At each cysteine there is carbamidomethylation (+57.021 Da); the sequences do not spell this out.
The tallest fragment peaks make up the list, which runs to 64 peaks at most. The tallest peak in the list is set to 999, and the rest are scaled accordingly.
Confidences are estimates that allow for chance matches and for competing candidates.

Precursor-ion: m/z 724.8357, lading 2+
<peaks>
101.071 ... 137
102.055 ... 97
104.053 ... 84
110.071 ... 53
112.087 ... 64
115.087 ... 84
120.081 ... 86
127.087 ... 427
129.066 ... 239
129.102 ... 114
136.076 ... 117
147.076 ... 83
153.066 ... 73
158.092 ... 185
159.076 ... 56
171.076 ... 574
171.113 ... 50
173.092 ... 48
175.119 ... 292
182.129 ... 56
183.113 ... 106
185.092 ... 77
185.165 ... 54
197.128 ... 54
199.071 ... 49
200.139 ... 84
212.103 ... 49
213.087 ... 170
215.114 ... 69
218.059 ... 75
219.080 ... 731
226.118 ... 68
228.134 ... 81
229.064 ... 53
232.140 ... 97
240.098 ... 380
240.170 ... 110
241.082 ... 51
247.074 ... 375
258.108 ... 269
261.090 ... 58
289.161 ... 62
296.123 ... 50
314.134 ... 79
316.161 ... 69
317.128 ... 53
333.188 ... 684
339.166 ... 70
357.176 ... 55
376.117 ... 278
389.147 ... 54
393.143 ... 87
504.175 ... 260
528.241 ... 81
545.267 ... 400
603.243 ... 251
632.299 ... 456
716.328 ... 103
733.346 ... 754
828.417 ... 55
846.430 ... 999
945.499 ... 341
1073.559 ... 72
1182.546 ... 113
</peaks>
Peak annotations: 175.119 = y1; 232.140 = y2; 333.188 = y3; 545.267 = y5; 632.299 = y6; 733.346 = y7; 846.430 = y8; 945.499 = y9; 1073.559 = y10; 247.074 = b2; 376.117 = b3; 504.175 = b4; 603.243 = b5; 716.328 = b6; 158.092 = y1-NH3; 215.114 = y2-NH3; 316.161 = y3-NH3; 528.241 = y5-NH3; 828.417 = y8-H2O; 229.064 = b2-H2O; 219.080 = a2; 159.076 = internal TG; 185.092 = internal SP; 200.139 = internal QV-CO; 213.087 = internal PD; 228.134 = internal QV; 240.098 = internal EQ-H2O; 258.108 = internal EQ; 261.090 = internal ME; 296.123 = internal PDT-H2O; 314.134 = internal PDT; 339.166 = internal EQV-H2O; 357.176 = internal EQV; 389.147 = internal MEQ; 101.071 = immonium Q; 102.055 = immonium E; 104.053 = immonium M; 112.087 = immonium R-NH3
ID: DMEQVLTSPDTGR (very high, 99%)
Chemical formula: C58H97N17O24S | Precursor error: -3.1 ppm

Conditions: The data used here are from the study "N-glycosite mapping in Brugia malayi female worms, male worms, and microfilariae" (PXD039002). The sample derives from Brugia malayi. Sample details: material: microfilariae; time: microfilariae; treatment: PNGase F deglycosylation in 18O water; extract: total tryptic peptides (no enrichment). Digest: trypsin. Instrument: Q Exactive; fragmentation: HCD.